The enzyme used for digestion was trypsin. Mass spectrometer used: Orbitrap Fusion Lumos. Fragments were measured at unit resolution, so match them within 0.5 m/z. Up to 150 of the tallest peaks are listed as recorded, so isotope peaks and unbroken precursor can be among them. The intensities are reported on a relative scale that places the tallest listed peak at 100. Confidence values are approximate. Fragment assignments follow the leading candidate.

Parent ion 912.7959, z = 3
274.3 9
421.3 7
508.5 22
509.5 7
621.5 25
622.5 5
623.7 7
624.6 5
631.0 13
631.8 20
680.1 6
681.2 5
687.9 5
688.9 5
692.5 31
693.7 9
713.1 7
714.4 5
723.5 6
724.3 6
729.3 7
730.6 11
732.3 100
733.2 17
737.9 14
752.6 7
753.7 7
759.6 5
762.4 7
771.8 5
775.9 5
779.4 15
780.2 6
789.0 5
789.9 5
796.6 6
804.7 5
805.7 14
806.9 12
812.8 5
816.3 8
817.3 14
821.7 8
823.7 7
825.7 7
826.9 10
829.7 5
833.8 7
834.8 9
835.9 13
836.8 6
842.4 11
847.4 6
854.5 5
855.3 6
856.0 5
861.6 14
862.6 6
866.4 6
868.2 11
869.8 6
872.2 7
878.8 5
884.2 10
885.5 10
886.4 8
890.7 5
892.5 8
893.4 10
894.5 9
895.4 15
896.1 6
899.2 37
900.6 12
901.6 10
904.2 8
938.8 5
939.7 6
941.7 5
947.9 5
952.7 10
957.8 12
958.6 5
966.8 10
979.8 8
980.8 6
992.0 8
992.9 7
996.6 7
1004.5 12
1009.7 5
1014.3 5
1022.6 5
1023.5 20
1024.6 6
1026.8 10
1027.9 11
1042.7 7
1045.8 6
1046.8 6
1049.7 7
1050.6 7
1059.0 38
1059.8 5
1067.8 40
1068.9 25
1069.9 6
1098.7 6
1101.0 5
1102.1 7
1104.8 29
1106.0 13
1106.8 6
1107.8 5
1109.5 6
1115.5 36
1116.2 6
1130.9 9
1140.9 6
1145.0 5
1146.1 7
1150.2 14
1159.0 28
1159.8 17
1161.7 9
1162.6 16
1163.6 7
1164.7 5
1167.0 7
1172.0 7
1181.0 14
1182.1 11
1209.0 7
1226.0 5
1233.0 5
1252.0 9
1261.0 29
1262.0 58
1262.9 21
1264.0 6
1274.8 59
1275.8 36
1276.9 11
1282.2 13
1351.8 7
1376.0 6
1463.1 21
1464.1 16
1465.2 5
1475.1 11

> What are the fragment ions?
y2	274.3
y4	508.5
y4 iso1	509.5
y5	621.5
y5 iso1	622.5
y6	692.5
y6 iso1	693.7
b6	730.6
y13^2+	732.3
y7	805.7
y15^2+	817.3
b7	861.6
b7 iso1	862.6
b16-H2O^2+	884.2
b16^2+	893.4
y17^2+	938.8
y8	952.7
b17-H2O^2+	957.8
b17^2+	966.8
y18^2+	1004.5
b19^2+	1059.0
y9	1067.8
y9 iso1	1068.9
b9	1104.8
b9 iso1	1106.0
b20^2+	1115.5
b21^2+	1159.0
b10	1161.7
y11	1252.0
b11	1274.8
b11 iso1	1275.8
y13	1463.1
y13 iso1	1464.1

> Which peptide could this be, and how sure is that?
1) KDEEDIMGWGLPNAIDFIALSFVR 0.99

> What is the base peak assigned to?
Ion y13^2+ is the peak at m/z 732.3: the last 13 residues (PNAIDFIALSFVR), charge 2+.